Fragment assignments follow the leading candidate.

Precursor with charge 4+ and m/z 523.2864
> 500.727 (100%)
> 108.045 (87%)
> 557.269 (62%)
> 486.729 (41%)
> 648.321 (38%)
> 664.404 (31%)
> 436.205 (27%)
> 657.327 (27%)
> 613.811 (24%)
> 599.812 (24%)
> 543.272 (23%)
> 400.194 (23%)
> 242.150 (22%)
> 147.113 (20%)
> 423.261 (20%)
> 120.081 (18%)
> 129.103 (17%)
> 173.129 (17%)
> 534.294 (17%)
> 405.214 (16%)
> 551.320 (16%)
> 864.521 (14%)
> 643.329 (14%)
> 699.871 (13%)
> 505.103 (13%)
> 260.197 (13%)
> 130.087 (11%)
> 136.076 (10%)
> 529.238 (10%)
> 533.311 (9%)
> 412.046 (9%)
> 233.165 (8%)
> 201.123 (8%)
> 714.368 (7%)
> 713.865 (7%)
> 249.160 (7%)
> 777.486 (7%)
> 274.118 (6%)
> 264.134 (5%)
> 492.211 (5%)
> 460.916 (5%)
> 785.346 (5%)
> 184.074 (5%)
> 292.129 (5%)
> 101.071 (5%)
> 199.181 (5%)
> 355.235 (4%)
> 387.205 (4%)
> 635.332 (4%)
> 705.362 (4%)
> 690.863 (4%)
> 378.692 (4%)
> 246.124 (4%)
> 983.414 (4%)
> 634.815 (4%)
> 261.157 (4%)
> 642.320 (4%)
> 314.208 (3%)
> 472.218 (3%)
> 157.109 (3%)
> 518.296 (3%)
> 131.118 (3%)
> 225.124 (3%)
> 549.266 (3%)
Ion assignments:
  101.071 immonium Q
  129.103 y1-H2O+
  130.087 y1-NH3+
  136.076 immonium Y
  147.113 y1+
  173.129 internal LS-CO
  201.123 internal LS
  242.150 internal LQ
  260.197 y2+
  292.129 b6-NH3++
  314.208 internal LLS
  355.235 internal LLQ
  378.692 b7++
  400.194 b4+
  405.214 internal LQY
  423.261 y3+
  436.205 b8++
  472.218 internal DEAR
  492.211 b9-NH3++
  500.727 b9++
  518.296 internal LLQY
  529.238 b5+
  533.311 y4-H2O+
  534.294 y4-NH3+
  551.320 y4+
  557.269 b10++
  613.811 b11++
  648.321 b12-H2O++
  657.327 b12++
  664.404 y5+
  705.362 b13-NH3++
  713.865 b13++
  714.368 b13++ iso1
  777.486 y6+
  864.521 y7+
  983.414 b9-NH3+
Top candidate: RGADEARDELLSLLQYLK
Probability: 0.99
Not ruled out: none close
PTMs: none | Molecular formula: C91H152N26O30 | Calculated monoisotopic mass: 2089.1168 Da | Bond coverage: 13 of 17 | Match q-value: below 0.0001 | Protein: RNA binding effector protein Scp160 (NCU03897, V5IM50) | Stretches of unproven order: R1-D4, A6-R7

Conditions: Sample species: Neurospora crassa. Recorded for this sample: strain: FGSC 2489; genotype: wild type; medium: Vogel's salts, pre-grown on 2% sucrose; treatment: D-galacturonic acid + L-rhamnose; dose: 1 mM each; time: 2 minute. Protein digestion was performed with trypsin. Run on Q Exactive.